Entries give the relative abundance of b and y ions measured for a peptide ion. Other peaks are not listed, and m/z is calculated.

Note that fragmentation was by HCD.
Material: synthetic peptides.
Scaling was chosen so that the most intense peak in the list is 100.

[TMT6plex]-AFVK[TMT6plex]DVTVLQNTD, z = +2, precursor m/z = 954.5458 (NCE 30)
(235.092 5) [y2]
(349.135 9) [y3]
(477.194 10) [y4]
(547.344 5) [b3]
(559.852 21) [b6(2+)]
(590.278 9) [y5]
(610.376 58) [b7(2+)]
(659.910 92) [b8(2+)]
(716.452 99) [b9(2+)]
(780.482 100) [b10(2+)]
(837.503 79) [b11(2+)]
(888.027 37) [b12(2+)]
(904.602 6) [b4]
(1019.629 19) [b5]
(1118.697 11) [b6]
(1219.745 14) [b7]
(1318.813 19) [b8]
(1431.898 17) [b9]
(1559.956 4) [b10]

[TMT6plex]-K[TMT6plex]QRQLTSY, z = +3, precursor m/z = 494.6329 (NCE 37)
(182.081 100) [y1]
(269.113 42) [y2]
(294.218 8) [b1(2+)]
(358.247 11) [b2(2+)]
(436.298 35) [b3(2+)]
(500.327 19) [b4(2+)]
(556.869 17) [b5(2+)]
(607.393 13) [b6(2+)]
(895.463 16) [y7]

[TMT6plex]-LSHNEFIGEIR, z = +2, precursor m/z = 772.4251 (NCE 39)
(175.119 59) [y1]
(288.203 100) [y2]
(343.254 50) [b1]
(405.719 77) [b5(2+)]
(417.246 3) [y3]
(430.286 35) [b2]
(474.267 12) [y4]
(479.253 35) [b6(2+)]
(535.795 4) [b7(2+)]
(557.786 3) [y9(2+)]
(564.306 7) [b8(2+)]
(567.345 21) [b3]
(587.351 10) [y5]
(601.302 2) [y10(2+)]
(628.827 6) [b9(2+)]
(681.388 17) [b4]
(734.420 26) [y6]
(810.431 24) [b5]
(863.462 9) [y7]
(957.499 20) [b6]
(977.505 21) [y8]
(1070.583 7) [b7]
(1114.564 14) [y9]
(1127.605 6) [b8]
(1201.596 30) [y10]
(1256.647 13) [b9]

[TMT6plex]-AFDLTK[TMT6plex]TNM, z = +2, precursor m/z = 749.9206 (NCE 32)
(301.207 35) [b1]
(448.276 16) [b2]
(563.303 100) [b3]
(567.850 29) [b6(2+)]
(618.374 21) [b7(2+)]
(675.395 42) [b8(2+)]
(676.387 53) [b4]
(722.407 21) [y4]
(777.434 17) [b5]
(823.455 24) [y5]
(936.539 64) [y6]
(1051.566 19) [y7]
(1198.634 29) [y8]

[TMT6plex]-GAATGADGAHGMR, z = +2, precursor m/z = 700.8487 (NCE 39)
(175.119 22) [y1]
(287.192 17) [b1]
(358.229 13) [b2]
(429.266 14) [b3]
(519.762 21) [b10(2+)]
(548.273 17) [b11(2+)]
(587.335 7) [b5]
(628.298 100) [y6]
(658.372 7) [b6]
(773.399 41) [b7]
(830.421 16) [b8]
(871.384 12) [y9]
(901.458 22) [b9]
(972.432 9) [y10]
(1043.469 12) [y11]
(1226.578 9) [b12]

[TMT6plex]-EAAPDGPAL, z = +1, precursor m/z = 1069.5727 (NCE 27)
(300.192 3) [y3]
(357.213 3) [y4]
(359.213 10) [b1]
(430.250 19) [b2]
(501.287 89) [b3]
(569.293 42) [y6]
(598.340 3) [b4]
(640.330 11) [y7]
(711.367 3) [y8]
(713.367 100) [b5]
(770.388 17) [b6]
(867.441 3) [b7]
(938.478 15) [b8]

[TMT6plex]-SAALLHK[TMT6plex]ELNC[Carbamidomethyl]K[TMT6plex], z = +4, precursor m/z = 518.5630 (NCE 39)
(317.202 8) [b1]
(376.276 33) [y1]
(388.239 29) [b2]
(393.925 11) [b7(3+)]
(411.755 8) [b6(2+)]
(436.940 11) [b8(3+)]
(459.276 98) [b3]
(474.634 2) [b9(3+)]
(512.648 2) [b10(3+)]
(536.306 25) [y2]
(572.361 100) [b4]
(590.384 3) [b7(2+)]
(625.371 23) [y6(2+)]
(650.349 27) [y3]
(654.906 4) [b8(2+)]
(685.445 59) [b5]
(693.900 12) [y7(2+)]
(750.442 4) [y8(2+)]
(763.433 11) [y4]
(822.503 3) [b6]
(892.476 14) [y5]

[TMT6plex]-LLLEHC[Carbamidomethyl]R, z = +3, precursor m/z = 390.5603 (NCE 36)
(175.119 20) [y1]
(236.608 20) [y3(2+)]
(335.150 39) [y2]
(343.254 100) [b1]
(456.338 75) [b2]
(472.209 31) [y3]
(569.422 13) [b3]
(601.251 15) [y4]
(698.465 4) [b4]
(714.335 4) [y5]
(827.419 1) [y6]

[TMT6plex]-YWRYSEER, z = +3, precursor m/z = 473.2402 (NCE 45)
(175.119 100) [y1]
(304.162 62) [y2]
(368.211 14) [b3(2+)]
(393.234 58) [b1]
(420.204 2) [y6(2+)]
(433.204 9) [y3]
(449.742 2) [b4(2+)]
(493.258 4) [b5(2+)]
(513.244 5) [y7(2+)]
(520.236 33) [y4]
(557.780 3) [b6(2+)]
(579.313 17) [b2]
(683.299 32) [y5]